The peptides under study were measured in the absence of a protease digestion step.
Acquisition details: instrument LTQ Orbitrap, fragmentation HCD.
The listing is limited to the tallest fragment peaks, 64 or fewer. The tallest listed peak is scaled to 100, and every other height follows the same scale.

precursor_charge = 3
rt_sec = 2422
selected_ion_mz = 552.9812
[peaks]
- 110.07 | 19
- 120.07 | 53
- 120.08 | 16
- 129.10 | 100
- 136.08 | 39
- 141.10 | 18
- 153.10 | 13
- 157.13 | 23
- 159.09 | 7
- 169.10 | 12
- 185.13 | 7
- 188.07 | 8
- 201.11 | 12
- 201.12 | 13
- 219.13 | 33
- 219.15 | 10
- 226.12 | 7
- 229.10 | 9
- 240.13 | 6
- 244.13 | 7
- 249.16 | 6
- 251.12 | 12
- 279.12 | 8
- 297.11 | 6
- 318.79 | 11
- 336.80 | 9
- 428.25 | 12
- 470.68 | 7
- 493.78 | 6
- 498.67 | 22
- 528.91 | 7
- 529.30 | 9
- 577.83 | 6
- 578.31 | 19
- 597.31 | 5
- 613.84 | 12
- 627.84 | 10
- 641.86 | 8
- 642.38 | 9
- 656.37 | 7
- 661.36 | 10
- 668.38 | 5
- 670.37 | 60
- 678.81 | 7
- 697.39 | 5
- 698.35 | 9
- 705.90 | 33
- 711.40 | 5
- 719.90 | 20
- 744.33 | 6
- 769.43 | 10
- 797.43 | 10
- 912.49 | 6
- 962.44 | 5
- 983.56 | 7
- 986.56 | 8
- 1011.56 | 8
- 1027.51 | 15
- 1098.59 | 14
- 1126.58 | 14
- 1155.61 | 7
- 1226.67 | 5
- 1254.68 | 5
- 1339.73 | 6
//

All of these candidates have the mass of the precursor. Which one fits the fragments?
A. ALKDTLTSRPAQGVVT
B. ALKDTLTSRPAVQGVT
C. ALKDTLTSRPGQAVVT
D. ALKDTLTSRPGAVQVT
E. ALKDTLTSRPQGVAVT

The answer is A. Matching b and y ions: 14 for A, 11 for B, 12 for C, 10 for D and 10 for E.

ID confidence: 99%
Peak identities: b13^2 (670.37), y1 (120.07), y2 (219.13), a2 (157.13), b14^2 (719.90), y2-18 (201.12), b4 (428.25), b13-18^2 (661.36), b15^2 (769.43), b6 (642.38), b5 (529.30), b12^2 (641.86), b9 (986.56), b2 (185.13), b13 (1339.73), b9^2 (493.78), b11^2 (577.83)